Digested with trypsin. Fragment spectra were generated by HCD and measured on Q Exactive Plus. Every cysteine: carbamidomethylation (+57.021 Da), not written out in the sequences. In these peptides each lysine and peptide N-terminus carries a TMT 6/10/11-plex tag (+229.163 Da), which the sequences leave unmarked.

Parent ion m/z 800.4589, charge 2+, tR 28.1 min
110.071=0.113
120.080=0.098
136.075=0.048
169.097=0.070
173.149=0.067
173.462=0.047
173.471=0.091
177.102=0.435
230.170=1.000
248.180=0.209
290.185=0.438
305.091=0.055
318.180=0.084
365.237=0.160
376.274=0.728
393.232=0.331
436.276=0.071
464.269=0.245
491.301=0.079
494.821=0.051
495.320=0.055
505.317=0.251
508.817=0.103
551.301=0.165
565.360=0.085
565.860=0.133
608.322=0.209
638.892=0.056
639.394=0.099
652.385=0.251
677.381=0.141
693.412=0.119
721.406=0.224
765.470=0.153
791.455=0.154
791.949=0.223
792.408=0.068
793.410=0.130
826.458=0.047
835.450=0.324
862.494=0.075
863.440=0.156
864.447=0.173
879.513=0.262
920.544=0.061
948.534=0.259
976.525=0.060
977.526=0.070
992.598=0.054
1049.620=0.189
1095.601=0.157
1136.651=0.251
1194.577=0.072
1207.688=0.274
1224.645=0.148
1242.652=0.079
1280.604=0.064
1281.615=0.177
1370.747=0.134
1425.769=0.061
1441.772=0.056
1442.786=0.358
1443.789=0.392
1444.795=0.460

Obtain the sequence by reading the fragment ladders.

The 2+ precursor at m/z 800.4589 corresponds to a neutral mass of 1598.903 Da.

We read the y series from the C-terminus, starting from water plus a proton (19.018):
y1 376.274: +357.256 = K(+229.16)
y2 505.317: +129.043 = E
y3 652.385: +147.068 = F
y4 765.470: +113.085 = L/I
y5 879.513: +114.043 = N
y6 992.598: +113.085 = L/I
y7 1049.620: +57.022 = G
y8 1136.651: +87.031 = S
y9 1207.688: +71.037 = A
Subtracting the last y ion from MH+: 392.22 = Y with the terminal +229.16

b-ion series, N-terminus onward, starting at 1.007 (a proton):
b1 393.232: +392.225 = Y with the terminal +229.16
b2 464.269: +71.037 = A
b3 551.301: +87.032 = S
b4 608.322: +57.021 = G
b5 721.406: +113.084 = L/I
b6 835.450: +114.044 = N
b7 948.534: +113.084 = L/I
b8 1095.601: +147.067 = F
b9 1224.645: +129.044 = E
Mass difference, last b ion to MH+ minus H2O: 357.25 = K(+229.16)

The matched peptide reads YASGINLFEK and has a calculated mass of 1598.907 Da. The steps do not tell L from I, so the letters chosen there are not shown by the ladders.

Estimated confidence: firm, 99%
Assignments: tag ion at 230.170, y1 at 376.274, b1 at 393.232, b6 at 835.450, y9 at 1207.688, y5 at 879.513, b7 at 948.534, y2 at 505.317, y3 at 652.385, y8 at 1136.651, b2 at 464.269, b5 at 721.406, prec-17^2 at 791.949, b4 at 608.322, y7 at 1049.620, b3 at 551.301, a1 at 365.237, b8 at 1095.601, prec-18^2 at 791.455, y4 at 765.470, b9 at 1224.645, a5 at 693.412, imm. F at 120.080, a2 at 436.276, a7 at 920.544, y6 at 992.598, imm. Y at 136.075